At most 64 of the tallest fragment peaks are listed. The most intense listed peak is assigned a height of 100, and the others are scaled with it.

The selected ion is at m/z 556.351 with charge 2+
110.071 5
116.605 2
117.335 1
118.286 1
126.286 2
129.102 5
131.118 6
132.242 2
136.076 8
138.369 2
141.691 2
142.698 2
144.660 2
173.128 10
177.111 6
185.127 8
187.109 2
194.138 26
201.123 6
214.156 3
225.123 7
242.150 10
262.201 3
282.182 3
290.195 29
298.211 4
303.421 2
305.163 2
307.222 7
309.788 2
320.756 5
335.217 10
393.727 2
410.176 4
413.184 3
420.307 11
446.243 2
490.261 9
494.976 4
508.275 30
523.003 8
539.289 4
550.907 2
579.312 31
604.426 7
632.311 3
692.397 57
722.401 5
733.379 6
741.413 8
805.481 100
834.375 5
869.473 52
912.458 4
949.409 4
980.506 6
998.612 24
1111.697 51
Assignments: none made
Proposed peptide: unassigned
Observed mass: 1110.687 Da

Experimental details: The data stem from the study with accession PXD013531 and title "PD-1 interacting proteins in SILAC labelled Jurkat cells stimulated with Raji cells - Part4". Sample source (organism): Homo sapiens. Enzymatic digestion was performed using trypsin. Which instrument? Orbitrap Fusion Lumos. Where isotope peaks gave a fragment's charge, it was converted to its singly charged m/z.